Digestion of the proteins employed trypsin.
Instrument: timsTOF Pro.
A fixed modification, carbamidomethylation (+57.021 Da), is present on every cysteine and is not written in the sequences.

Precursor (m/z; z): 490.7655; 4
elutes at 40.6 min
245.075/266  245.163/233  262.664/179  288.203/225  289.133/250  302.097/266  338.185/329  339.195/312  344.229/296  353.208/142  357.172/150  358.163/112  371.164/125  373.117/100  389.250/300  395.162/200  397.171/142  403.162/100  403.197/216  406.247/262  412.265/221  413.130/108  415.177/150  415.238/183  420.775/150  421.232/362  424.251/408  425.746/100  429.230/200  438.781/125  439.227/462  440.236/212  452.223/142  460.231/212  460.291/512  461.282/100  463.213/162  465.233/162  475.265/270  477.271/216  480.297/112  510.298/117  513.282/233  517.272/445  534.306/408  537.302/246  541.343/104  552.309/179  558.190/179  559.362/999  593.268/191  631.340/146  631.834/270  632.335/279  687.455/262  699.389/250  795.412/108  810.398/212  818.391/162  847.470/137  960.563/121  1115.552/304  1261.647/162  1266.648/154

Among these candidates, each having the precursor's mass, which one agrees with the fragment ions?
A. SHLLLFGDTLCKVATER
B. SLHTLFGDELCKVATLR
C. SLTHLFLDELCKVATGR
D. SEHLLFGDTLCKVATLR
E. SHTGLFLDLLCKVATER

Answer: B
b and y ions matched to peaks: 1 for A, 16 for B, 7 for C, 9 for D and 0 for E.

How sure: very strong
Annotation: [(288.203, "y2"), (289.133, "int CK"), (302.097, "int GDE"), (338.185, "b3"), (344.229, "y6^2+"), (358.163, "int DEL"), (389.250, "y3"), (403.162, "int ELC"), (415.238, "y7-18^2+"), (421.232, "y11^3+"), (424.251, "y7^2+"), (439.227, "b4"), (460.291, "y4"), (534.306, "b5-18"), (541.343, "y5-18"), (552.309, "b5"), (559.362, "y5"), (631.340, "y11^2+"), (687.455, "y6"), (699.389, "b6"), (847.470, "y7"), (960.563, "y8"), (1261.647, "y11")]